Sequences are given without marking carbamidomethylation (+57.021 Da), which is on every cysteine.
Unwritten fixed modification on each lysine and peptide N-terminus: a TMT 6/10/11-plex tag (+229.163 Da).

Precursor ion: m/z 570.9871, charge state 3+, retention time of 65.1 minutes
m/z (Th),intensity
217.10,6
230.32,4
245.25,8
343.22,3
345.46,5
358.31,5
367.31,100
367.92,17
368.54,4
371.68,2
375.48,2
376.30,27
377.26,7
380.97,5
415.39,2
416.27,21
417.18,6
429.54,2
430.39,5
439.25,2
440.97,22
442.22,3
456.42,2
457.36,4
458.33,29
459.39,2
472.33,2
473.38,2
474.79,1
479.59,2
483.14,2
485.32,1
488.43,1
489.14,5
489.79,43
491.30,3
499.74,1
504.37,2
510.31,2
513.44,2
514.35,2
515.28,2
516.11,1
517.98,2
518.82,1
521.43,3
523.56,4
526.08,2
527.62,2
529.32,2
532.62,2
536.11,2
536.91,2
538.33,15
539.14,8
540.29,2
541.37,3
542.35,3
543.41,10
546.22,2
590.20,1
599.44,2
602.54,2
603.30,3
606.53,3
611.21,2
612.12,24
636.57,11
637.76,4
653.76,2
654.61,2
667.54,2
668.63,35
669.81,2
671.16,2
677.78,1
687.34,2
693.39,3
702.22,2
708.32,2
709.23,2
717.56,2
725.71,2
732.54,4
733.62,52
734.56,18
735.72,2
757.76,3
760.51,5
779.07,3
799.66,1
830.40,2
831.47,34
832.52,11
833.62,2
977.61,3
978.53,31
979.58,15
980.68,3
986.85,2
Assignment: AENSEAFPFLK, probability 99%
Theoretical neutral mass: 1709.9394 Da
Precursor error: +0.0 ppm
Intensity explained: 65%
Bond coverage: 7 of 10
Observed mass: 1709.939 Da
Order taken from the database: A1-E2, N3-E5
Peaks accounted for: 367.31 is y(4)++, 376.30 is y(1)+, 377.26 is y(1)+ 13C, 416.27 is b(6)++, 430.39 is b(2)+, 440.97 is y(5)++, 489.79 is b(7)++, 538.33 is b(8)++, 612.12 is b(9)++, 636.57 is y(3)+, 637.76 is y(3)+ 13C, 668.63 is b(10)++, 733.62 is y(4)+, 734.56 is y(4)+ 13C, 760.51 is b(5)+, 831.47 is b(6)+, 832.52 is b(6)+ 13C, 978.53 is b(7)+, 979.58 is b(7)+ 13C

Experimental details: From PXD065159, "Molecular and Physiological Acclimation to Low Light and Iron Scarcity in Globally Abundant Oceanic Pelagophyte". The biological material was derived from Pelagomonas calceolata. The sample: strain: CCMP1756; material: cells; medium: Aquil synthetic seawater; mixed conditions: iron replete, deplete and resupply at high and low light, day and night, plus pooled reference; fraction: 10. Cleaved with trypsin. Fragmentation was carried out by CID, with LTQ Orbitrap Velos as the instrument. Fragment tolerance: 0.5 m/z.